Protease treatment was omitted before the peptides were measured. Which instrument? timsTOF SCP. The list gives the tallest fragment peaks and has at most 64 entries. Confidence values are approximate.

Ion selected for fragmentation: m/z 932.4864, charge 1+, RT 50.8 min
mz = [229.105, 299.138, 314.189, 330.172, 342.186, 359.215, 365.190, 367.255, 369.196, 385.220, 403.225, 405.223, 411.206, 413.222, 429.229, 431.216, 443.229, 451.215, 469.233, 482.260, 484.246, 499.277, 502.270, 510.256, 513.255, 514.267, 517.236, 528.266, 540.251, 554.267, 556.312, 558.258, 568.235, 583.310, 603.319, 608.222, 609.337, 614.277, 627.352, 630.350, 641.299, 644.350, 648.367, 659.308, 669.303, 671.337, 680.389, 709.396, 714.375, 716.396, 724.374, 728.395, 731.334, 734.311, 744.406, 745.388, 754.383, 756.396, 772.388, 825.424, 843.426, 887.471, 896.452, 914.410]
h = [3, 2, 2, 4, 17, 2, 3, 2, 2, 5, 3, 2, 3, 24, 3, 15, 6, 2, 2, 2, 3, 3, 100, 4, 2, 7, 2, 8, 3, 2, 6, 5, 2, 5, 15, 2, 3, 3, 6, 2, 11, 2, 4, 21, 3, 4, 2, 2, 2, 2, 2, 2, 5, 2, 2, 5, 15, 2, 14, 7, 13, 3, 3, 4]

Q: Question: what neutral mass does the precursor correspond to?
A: It comes to 931.479 Da, via (m/z − 1.00728) × 1.

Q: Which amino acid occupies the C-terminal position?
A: A, that is, alanine.

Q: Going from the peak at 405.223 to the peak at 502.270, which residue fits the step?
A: Gap 97.047: proline (P), residue mass 97.053.

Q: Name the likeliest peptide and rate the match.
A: SELTPMLAA
ID confidence: 99%

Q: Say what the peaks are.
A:
| m/z | ion |
|---|---|
| 502.270 | y5 |
| 413.222 | internal PMLA |
| 659.308 | b6 |
| 342.186 | internal PML |
| 431.216 | b4 |
| 603.319 | y6 |
| 754.383 | b7-H2O |
| 772.388 | b7 |
| 843.426 | b8 |
| 641.299 | b6-H2O |
| 528.266 | b5 |
| 825.424 | b8-H2O |
| 443.229 | internal LTPM |
| 330.172 | b3 |
| 510.256 | b5-H2O |
| 229.105 | internal PM |
| 403.225 | a4 |
| 744.406 | a7 |
| 405.223 | y4 |
| 716.396 | y7 |